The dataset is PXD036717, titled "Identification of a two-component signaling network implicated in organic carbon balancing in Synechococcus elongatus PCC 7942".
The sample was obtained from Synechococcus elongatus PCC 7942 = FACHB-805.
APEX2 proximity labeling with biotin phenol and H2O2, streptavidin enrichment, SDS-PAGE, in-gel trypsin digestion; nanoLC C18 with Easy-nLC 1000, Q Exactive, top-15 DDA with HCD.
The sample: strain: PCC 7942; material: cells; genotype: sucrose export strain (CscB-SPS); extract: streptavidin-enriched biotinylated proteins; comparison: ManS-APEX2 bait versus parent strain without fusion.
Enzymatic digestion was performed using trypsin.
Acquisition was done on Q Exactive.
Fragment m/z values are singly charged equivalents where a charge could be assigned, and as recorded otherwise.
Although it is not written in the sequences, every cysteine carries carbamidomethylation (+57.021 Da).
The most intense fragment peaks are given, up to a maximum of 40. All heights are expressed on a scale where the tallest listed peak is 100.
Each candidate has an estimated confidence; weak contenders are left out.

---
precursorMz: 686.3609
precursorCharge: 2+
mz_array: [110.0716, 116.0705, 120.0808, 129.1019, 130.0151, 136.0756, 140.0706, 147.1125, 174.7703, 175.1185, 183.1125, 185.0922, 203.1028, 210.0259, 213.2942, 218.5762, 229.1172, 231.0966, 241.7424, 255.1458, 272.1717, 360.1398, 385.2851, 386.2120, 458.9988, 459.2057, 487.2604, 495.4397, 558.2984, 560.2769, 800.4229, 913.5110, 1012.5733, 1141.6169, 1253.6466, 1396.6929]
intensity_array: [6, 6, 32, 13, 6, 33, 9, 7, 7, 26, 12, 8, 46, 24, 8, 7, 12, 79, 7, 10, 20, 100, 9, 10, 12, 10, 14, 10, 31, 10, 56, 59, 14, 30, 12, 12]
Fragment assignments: 175.1185 -> y1+ +R; 272.1717 -> y2+ +P; 386.2120 -> y3+ +N; 487.2604 -> y4+ +T; 558.2984 -> y5+ +A; 800.4229 -> y7+ +IE; 913.5110 -> y8+ +L; 1012.5733 -> y9+ +V; 1141.6169 -> y10+ +E; 231.0966 -> b2+ +TE; 360.1398 -> b3+ +E; 459.2057 -> b4+ +V; 255.1458 -> y2-NH3+; 203.1028 -> a2+; 229.1172 -> int EV
Hits:
- TEEVLIEATNPR (confidence 0.99)
Modifications: none | Formula: C58H98N16O22 | Precursor error: +2.2 ppm | Backbone bonds with an ion: 9 of 11 | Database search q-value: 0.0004 | Source protein: tRNA-2-methylthio-N(6)-dimethylallyladenosine synthase (miaB, Q31KL5) | Residues whose order the peaks leave open: T1-E2, I6-E7